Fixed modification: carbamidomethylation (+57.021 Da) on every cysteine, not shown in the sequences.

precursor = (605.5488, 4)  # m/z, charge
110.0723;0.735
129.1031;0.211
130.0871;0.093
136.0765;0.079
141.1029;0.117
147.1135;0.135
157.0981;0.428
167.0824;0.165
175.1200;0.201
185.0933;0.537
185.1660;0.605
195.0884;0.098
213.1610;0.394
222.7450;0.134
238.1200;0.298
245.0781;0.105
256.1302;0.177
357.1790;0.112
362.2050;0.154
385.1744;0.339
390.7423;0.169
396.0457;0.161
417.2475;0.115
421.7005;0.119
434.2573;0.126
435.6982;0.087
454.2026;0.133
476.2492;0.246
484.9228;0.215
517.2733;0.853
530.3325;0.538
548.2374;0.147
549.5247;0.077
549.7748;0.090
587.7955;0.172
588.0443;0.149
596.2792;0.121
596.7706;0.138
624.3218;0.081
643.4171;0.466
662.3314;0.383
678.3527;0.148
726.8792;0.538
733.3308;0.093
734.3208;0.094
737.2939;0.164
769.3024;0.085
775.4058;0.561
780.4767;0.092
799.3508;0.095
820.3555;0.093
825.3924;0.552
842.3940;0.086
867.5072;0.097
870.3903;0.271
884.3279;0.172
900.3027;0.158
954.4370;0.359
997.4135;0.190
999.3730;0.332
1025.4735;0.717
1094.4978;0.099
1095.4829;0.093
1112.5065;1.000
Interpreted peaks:
175.12,y1+ +R
417.25,y3+ +LE
530.33,y4+ +L
643.42,y5+ +I
780.48,y6+ +H
390.74,y6++
867.51,y7+ +S
434.26,y7++
678.35,y13++
726.88,y14++ +P
484.92,y14+++
775.41,y15++ +P
517.27,y15+++
624.32,y18+++ +PSH
587.80,y23++++
733.33,b8+
870.39,b9+ +H
435.70,b9++
820.36,b18++
141.10,a2+
842.39,a9+
110.07,imm(H)
588.04,y23++++ isotope
Matches: {"APGHGEPSHPPGGSGTESHILLER": 0.90}
Chemical formula: C103H159N33O35
Calculated monoisotopic mass: 2418.1676 Da
Precursor error: -0.6 ppm
Explained intensity: 38%
Cleavages seen: 12 of 23
Source protein: Protein cordon-bleu (COBL, O75128)
Measured neutral mass: 2418.166 Da

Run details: Organism of origin: Homo sapiens. The sample: material: kidney tissue; method: LC-MS/MS, Q Exactive HF. Peptides were generated by digestion with trypsin. Frag. method: HCD.